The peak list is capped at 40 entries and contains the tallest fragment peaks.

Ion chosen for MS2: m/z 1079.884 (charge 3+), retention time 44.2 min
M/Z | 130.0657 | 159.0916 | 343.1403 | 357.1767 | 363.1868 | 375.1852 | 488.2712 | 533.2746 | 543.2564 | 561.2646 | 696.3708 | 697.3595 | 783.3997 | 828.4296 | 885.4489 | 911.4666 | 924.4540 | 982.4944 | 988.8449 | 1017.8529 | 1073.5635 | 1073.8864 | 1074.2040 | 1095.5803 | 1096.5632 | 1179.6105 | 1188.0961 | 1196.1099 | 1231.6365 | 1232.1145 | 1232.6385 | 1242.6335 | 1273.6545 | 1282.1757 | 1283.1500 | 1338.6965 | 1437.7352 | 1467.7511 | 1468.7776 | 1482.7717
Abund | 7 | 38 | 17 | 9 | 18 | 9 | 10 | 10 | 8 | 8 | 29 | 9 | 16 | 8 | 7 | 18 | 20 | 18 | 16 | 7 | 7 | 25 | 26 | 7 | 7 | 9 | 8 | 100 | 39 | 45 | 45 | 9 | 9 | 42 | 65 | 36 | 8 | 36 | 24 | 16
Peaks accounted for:
| m/z | ion |
|---|---|
| 363.1868 | y_3+ +SEK |
| 696.3708 | y_6+ +PHV |
| 783.3997 | y_7+ +S |
| 911.4666 | y_8+ +Q |
| 982.4944 | y_9+ +A |
| 1095.5803 | y_10+ +L |
| 1242.6335 | y_11+ +F |
| 1282.1757 | y_24++ |
| 1338.6965 | y_25++ +L |
| 561.2646 | b_5+ |
| 1437.7352 | b_27++ |
| 130.0657 | y_2-NH3++ |
| 1273.6545 | y_24-NH3++ |
| 343.1403 | b_3-H2O+ |
| 543.2564 | b_5-H2O+ |
| 533.2746 | a_5+ |
| 1073.5635 | prec-H2O+++ |
| 1073.8864 | prec-NH3+++ |
| 375.1852 | int. SSSL |
| 159.0916 | imm W |
Match: WSSSLLAAPSFHSPEKLGVFLAQSPHVSEK as its M+1 isotope (0.90)
Calculated mass: 3235.6666 Da | Explained intensity: 40% | Taxon: Homo sapiens

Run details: Source species: Homo sapiens. Cleaved with trypsin. Fragmentation used: HCD.